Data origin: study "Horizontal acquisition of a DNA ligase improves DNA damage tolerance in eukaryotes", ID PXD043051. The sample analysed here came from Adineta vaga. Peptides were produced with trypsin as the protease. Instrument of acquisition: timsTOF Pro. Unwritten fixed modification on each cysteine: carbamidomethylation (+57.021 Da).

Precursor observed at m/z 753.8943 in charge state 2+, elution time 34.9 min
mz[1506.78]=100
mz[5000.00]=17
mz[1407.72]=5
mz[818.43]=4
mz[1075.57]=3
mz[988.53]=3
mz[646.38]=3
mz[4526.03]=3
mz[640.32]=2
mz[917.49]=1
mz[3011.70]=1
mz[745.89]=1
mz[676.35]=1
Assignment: VGAGFSAVGDKIEEK (confidence 90%)
Mods: none; Formula: C66H107N17O23; Theoretical neutral mass: 1505.7726 Da; Explained intensity: 84%; Bond coverage: 7 of 14; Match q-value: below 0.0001; Measured neutral mass: 1505.774 Da
Fragment matches: 640.32 y12^2 | 646.38 y5 | 818.43 y7 | 917.49 y8 | 988.53 y9 | 1075.57 y10 | 1407.72 y14 | 1506.78 p